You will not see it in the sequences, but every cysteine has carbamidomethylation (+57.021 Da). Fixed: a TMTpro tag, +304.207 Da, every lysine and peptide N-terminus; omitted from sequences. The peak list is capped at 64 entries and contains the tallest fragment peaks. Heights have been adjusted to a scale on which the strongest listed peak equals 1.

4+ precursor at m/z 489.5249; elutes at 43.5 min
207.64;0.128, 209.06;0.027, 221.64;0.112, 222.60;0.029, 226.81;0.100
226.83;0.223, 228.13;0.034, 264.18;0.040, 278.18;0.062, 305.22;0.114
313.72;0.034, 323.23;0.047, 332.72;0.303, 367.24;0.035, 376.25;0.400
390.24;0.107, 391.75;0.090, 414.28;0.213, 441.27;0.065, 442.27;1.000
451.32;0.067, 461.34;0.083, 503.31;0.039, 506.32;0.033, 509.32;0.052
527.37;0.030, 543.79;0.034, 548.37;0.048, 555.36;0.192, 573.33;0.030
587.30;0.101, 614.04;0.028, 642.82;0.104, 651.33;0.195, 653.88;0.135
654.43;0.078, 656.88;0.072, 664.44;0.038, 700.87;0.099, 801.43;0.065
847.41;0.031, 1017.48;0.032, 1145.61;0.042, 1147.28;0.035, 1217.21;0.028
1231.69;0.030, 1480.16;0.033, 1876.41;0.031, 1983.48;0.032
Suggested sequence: HIVQSCFN[Deamidated]GKR (prob. 99%)
Precursor error: +0.0 ppm; Share of listed intensity explained: 58%; Backbone bonds with an ion: 7 of 10
Fragment matches:
207.64;0.128 none, 209.06;0.027 none, 221.64;0.112 b1++, 222.60;0.029 none, 226.81;0.100 none
226.83;0.223 none, 228.13;0.034 internal VQ, 264.18;0.040 none, 278.18;0.062 b2++, 305.22;0.114 cleaved tag
313.72;0.034 none, 323.23;0.047 none, 332.72;0.303 y3++, 367.24;0.035 none, 376.25;0.400 none
390.24;0.107 y4++, 391.75;0.090 b4++, 414.28;0.213 a1, 441.27;0.065 none, 442.27;1.000 b1
451.32;0.067 none, 461.34;0.083 none, 503.31;0.039 none, 506.32;0.033 none, 509.32;0.052 none
527.37;0.030 a2, 543.79;0.034 y6++, 548.37;0.048 none, 555.36;0.192 b2, 573.33;0.030 none
587.30;0.101 y7++, 614.04;0.028 none, 642.82;0.104 y8-NH3++, 651.33;0.195 y8++, 653.88;0.135 none
654.43;0.078 b3, 656.88;0.072 none, 664.44;0.038 y3, 700.87;0.099 y9++, 801.43;0.065 none
847.41;0.031 none, 1017.48;0.032 none, 1145.61;0.042 none, 1147.28;0.035 none, 1217.21;0.028 none
1231.69;0.030 none, 1480.16;0.033 none, 1876.41;0.031 none, 1983.48;0.032 none

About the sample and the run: The sample was digested using trypsin. Spectra were acquired on Orbitrap Fusion Lumos.